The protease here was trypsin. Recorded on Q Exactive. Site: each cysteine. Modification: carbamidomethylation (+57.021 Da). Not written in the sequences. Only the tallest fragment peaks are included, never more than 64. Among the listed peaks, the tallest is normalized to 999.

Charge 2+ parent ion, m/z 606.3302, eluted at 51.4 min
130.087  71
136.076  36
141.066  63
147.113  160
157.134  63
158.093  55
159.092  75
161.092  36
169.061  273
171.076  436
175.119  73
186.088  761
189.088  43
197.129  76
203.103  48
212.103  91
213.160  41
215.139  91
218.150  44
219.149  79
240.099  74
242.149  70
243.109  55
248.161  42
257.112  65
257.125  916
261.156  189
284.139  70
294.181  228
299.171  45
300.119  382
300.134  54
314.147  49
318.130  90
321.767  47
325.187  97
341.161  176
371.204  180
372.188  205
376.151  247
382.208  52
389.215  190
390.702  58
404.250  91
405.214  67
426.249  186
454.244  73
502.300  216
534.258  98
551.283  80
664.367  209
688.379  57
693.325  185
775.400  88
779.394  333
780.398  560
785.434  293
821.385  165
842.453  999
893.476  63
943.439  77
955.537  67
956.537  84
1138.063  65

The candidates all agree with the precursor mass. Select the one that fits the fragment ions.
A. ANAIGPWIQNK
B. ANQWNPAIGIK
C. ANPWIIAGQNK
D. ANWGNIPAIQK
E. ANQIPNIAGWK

Which one? A, ANAIGPWIQNK. The number of matched b and y ions is 10 for A, 3 for B, 4 for C, 2 for D and 5 for E.

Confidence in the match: near certain, 99%
Fragment assignments:
| m/z | ion |
|---|---|
| 130.087 | y1-NH3 |
| 147.113 | y1 |
| 158.093 | a2 |
| 159.092 | imm. W |
| 169.061 | b2-NH3 |
| 186.088 | b2 |
| 240.099 | b3-NH3 |
| 242.149 | internal IQ |
| 243.109 | internal QN |
| 257.125 | b3 |
| 261.156 | y2 |
| 284.139 | internal PW |
| 299.171 | internal NAI |
| 341.161 | internal GPW |
| 371.204 | y3-H2O |
| 372.188 | y3-NH3 |
| 389.215 | y3 |
| 454.244 | internal IGPW |
| 502.300 | y4 |
| 688.379 | y5 |
| 785.434 | y6 |
| 842.453 | y7 |
| 955.537 | y8 |